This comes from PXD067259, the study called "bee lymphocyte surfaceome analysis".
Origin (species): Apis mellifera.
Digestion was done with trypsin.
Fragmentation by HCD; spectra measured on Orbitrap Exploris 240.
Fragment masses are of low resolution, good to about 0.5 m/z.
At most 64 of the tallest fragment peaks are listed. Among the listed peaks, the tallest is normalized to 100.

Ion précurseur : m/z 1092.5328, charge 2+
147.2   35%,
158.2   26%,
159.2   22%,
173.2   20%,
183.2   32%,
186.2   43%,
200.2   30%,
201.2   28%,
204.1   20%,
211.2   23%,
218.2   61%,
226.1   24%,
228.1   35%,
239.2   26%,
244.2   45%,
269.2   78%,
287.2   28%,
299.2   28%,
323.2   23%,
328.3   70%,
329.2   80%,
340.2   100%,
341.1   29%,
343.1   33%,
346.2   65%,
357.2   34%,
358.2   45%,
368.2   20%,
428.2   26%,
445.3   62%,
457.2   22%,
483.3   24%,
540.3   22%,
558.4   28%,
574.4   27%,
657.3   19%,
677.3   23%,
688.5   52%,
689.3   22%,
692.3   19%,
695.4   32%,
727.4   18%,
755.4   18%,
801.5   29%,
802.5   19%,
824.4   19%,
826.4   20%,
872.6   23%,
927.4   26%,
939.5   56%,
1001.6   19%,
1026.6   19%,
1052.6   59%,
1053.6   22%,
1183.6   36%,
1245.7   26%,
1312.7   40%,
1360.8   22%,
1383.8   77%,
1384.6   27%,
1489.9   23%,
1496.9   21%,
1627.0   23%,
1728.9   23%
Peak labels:
- 147.2: y1
- 158.2: a2
- 186.2: b2
- 200.2: y2-H2O
- 218.2: y2
- 269.2: b3-H2O
- 287.2: b3
- 328.3: y3-H2O
- 329.2: y3-NH3
- 340.2: b4-H2O
- 346.2: y3
- 358.2: b4
- 428.2: y4-NH3
- 445.3: y4
- 457.2: b5
- 540.3: b6-H2O
- 558.4: b6
- 574.4: y5
- 677.3: b7-H2O
- 688.5: y6
- 689.3: y6 isotope
- 695.4: b7
- 801.5: y7
- 824.4: b8
- 872.6: y8
- 939.5: b9
- 1001.6: y9
- 1026.6: y19-H2O^2+
- 1052.6: b10
- 1053.6: b10 isotope
- 1183.6: b11
- 1245.7: y11
- 1312.7: b12
- 1360.8: y12
- 1383.8: b13
- 1384.6: b13 isotope
- 1489.9: y13
- 1496.9: b14
- 1627.0: y14
Top candidate: NATAVTHEDLMEAINEVQAK
How sure: 99%
Close rivals: -
Chemical formula: C91H150N26O34S; Mass error: -0.8 ppm; Explained intensity: 71%; Bonds covered: 18 of 19; From protein: 26S proteasome regulatory subunit 6A-B (409198, A0A7M7R3D7); Protein positions: 400-419; Organism: Apis mellifera; Measured neutral mass: 2183.051 Da; Residues the ladder does not order: N1-A2